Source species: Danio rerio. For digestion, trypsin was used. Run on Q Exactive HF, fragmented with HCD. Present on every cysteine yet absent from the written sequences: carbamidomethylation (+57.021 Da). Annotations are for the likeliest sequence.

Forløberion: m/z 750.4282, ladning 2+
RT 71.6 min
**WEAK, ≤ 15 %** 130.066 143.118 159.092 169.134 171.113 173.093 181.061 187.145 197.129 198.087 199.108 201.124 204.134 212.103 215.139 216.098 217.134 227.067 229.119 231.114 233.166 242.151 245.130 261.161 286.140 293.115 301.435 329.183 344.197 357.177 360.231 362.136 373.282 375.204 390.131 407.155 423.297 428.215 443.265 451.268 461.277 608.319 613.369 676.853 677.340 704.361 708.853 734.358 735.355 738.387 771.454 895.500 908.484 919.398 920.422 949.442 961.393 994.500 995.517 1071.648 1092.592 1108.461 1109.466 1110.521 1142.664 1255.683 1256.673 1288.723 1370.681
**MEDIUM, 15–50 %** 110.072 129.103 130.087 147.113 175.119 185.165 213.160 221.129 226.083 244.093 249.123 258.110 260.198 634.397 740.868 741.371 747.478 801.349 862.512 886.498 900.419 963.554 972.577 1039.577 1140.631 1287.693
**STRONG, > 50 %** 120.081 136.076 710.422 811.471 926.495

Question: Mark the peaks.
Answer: 120.081 is imm F, 710.422 is y6, 926.495 is y8, 811.471 is y7, 213.160 is b2, 1039.577 is y9, 185.165 is a2, 1140.631 is y10, 175.119 is y1, 1287.693 is y11, 443.265 is b4-H2O, 908.484 is y8-H2O, 360.231 is b3, 613.369 is y5, 461.277 is b4

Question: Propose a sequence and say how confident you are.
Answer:
#1 LVFTLDTPPVLER | 0.99
Apparently also in the isolation window: QDYETDINFLLK (2+, m/z 749.88): 147.113 is y1, 244.093 is b2, 260.198 is y2, 373.282 is y3, 407.155 is b3, 634.397 is y5, 747.478 is y6, 963.554 is y8, 1092.592 is y9, 1370.681 is y11